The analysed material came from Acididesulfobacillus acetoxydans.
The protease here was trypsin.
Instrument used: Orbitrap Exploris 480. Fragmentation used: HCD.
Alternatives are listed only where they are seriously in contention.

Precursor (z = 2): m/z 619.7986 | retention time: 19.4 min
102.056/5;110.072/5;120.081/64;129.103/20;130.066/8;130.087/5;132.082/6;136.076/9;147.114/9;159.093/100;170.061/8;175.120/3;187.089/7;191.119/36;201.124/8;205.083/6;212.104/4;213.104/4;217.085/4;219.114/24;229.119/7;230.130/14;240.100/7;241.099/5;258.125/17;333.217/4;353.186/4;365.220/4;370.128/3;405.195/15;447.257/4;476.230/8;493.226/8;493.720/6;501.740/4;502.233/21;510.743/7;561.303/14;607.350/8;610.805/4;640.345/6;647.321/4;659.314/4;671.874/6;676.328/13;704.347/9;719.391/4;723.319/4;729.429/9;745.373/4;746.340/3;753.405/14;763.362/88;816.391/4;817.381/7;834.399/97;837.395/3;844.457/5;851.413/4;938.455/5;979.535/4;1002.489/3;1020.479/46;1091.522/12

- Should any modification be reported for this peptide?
  No, there is none to report.

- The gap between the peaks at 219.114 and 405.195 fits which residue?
  Measured gap 186.081 versus residue mass 186.079: a match to tryptophan (W).

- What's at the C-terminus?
  Lysine [K].

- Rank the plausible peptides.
  FAWASDNNSVK
Confidence in the match: 0.99

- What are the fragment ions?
  120.08 (imm F) | 129.10 (y1-H2O) | 130.09 (y1-NH3) | 147.11 (y1) | 159.09 (imm W) | 191.12 (a2) | 219.11 (b2) | 230.13 (internal-AW-CO) | 258.13 (internal-AW) | 333.22 (y3) | 405.20 (b3) | 447.26 (y4) | 476.23 (b4) | 501.74 (y9-H2O++) | 502.23 (y9-NH3++) | 510.74 (y9++) | 561.30 (y5) | 676.33 (y6) | 746.34 (y7-NH3) | 763.36 (y7) | 816.39 (y8-H2O) | 817.38 (y8-NH3) | 834.40 (y8) | 1020.48 (y9) | 1091.52 (y10)

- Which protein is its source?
  Uncharacterized protein (DEACI_0020, A0A8S0XD43), residues 605 to 615.

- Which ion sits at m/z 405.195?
  Peak at m/z 405.195, assigned b3: the first 3 residues (FAW), charge 1+.

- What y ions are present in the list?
  y1, y3, y4, y5, y6, y7, y8, y9 and y10.